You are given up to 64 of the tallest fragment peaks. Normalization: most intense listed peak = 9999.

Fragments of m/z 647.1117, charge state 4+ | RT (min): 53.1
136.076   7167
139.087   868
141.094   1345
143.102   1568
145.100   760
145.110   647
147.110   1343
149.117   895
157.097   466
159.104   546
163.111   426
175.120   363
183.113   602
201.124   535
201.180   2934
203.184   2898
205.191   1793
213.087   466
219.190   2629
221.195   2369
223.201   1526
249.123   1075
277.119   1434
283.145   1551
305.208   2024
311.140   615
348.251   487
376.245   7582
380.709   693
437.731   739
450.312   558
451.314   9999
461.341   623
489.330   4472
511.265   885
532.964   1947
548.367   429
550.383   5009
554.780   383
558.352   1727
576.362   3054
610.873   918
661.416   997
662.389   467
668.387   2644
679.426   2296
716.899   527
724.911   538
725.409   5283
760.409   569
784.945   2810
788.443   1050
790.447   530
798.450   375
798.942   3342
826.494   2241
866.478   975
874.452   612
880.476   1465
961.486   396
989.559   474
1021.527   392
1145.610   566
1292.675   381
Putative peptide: [+304.2054]-AISPDK[+304.2054]DNFYFEVK[+304.2054] [0.99]
Monoisotopic mass: 2584.4305 Da
Error: -5.0 ppm
Backbone bonds with an ion: 12 of 13
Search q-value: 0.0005
Measured neutral mass: 2584.418 Da
Annotation: {"immonium Y": 136.076, "int(IS-H2O)": 183.113, "int(IS)": 201.124, "int(PD)": 213.087, "int(FE-CO)": 249.123, "int(FE)": 277.119, "int(FY-CO)": 283.145, "int(FY)": 311.140, "a1": 348.251, "b1": 376.245, "y1": 451.314, "a2": 461.341, "b2": 489.330, "a3": 548.367, "y2": 550.383, "b3-H2O": 558.352, "b3": 576.362, "b6^2": 610.873, "y3-H2O": 661.416, "b7^2": 668.387, "y3": 679.426, "b8-NH3^2": 716.899, "b8^2": 725.409, "int(PDK[+304.2054]D)": 760.409, "b5": 788.443, "b9^2": 798.942, "y4": 826.494, "int(PDK[+304.2054]DN)": 874.452, "b10^2": 880.476, "y5": 989.559, "int(PDK[+304.2054]DNF)": 1021.527}

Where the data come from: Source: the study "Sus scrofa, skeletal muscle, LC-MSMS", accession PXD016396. Sample source (organism): Sus scrofa domesticus. Sample conditions: run type: fraction series; strain: Duroc x Landrace x Large White crossbred; material: longissimus dorsi skeletal muscle; multiplexed diets: control (1.31% lysine), lysine deficiency (0.83% lysine), lysine rescue, pooled reference; fraction: 14. Proteins were subjected to digestion with trypsin. The mass spectrometer used was Orbitrap Fusion, with HCD as the fragmentation method.